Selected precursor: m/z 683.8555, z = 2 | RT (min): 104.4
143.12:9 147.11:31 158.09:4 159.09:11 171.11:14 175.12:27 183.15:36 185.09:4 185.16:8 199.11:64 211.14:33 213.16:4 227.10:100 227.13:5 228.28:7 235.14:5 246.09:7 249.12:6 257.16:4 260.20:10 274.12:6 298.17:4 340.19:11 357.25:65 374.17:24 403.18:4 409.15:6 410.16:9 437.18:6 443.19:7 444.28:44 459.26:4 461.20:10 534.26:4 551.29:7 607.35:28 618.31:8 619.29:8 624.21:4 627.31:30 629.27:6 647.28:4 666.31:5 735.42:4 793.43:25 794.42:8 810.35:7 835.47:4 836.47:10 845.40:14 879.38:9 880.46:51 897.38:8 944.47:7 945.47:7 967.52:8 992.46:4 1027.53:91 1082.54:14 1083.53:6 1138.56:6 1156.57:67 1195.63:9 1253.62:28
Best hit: IPEFSWYSPIK, 99%
Elemental formula: C68H95N13O17
Error: -0.3 ppm
Explained intensity: 74%
Bond coverage: 10 of 10
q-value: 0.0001
Precursor neutral mass: 1365.696 Da
What each peak is:
147.11 y1
159.09 imm. W
183.15 a2
185.09 internal-SP
199.11 internal-PE-CO
211.14 b2
227.10 internal-PE
260.20 y2
274.12 internal-SW
298.17 internal-SPI
340.19 b3
357.25 y3
374.17 internal-PEF
437.18 internal-SWY
444.28 y4
461.20 internal-PEFS
607.35 y5
618.31 y10-H2O++
627.31 y10++
647.28 internal-PEFSW
793.43 y6
810.35 internal-PEFSWY
880.46 y7
1027.53 y8
1138.56 y9-H2O
1156.57 y9
1253.62 y10

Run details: Species sampled: Bombyx mori. Recorded for this sample: material: whole animal; time: egg, freshly laid (white); stage: egg. Protein digestion was performed with trypsin. Instrument = Orbitrap Exploris 480; fragmentation = HCD.